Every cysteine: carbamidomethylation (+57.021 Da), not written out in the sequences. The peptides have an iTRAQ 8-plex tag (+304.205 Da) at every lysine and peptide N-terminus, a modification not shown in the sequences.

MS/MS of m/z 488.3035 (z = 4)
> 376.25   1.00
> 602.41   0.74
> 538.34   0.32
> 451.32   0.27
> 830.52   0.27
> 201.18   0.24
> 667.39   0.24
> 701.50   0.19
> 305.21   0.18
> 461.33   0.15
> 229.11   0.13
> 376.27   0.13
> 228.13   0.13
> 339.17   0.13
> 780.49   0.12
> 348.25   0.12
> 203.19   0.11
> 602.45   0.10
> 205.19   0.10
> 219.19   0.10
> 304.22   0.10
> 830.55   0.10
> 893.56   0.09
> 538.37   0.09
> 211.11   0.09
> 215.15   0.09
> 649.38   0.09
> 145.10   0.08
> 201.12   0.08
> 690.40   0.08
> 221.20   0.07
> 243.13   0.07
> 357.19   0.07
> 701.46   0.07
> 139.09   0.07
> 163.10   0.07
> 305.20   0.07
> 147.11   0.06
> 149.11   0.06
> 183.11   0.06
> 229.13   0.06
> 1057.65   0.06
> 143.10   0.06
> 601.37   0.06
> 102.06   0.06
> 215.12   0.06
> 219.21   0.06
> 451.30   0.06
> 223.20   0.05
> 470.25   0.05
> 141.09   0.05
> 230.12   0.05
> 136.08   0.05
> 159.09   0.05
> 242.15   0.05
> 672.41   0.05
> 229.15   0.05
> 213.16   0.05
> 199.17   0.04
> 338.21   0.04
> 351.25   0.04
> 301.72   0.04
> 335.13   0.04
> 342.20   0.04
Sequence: ALLVEVQLLESK
ID confidence: confident, 99%
Could also be: none found
Modified residues: only the fixed ones
Elemental formula: C75[13C]14H156N20[15N]2O25
Monoisotopic mass: 1949.2022 Da
Mass error: -8.9 ppm
Bonds covered: 9 of 11
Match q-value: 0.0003
Protein: PCI domain-containing protein (PSMD11, A0ABI7XZ17)
Residues whose order the peaks leave open: V6-Q7
Explained peaks: 451.32: y1, 538.34: y2, 667.39: y3, 780.49: y4, 893.56: y5, 376.25: b1, 602.41: b3, 701.50: b4, 830.52: b5, 1057.65: b7, 649.38: y3-H2O, 348.25: a1, 461.33: a2, 201.12: internal VE-CO, 228.13: internal VQ, 229.11: internal VE, 243.13: internal LE, 230.12: internal VE M+1

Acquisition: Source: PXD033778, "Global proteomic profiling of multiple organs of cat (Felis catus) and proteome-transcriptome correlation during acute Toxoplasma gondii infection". The sample under study is from Felis catus. Recorded for this sample: time: 7 days post-infection. The sample was digested using trypsin. For these measurements the instrument was TripleTOF 5600.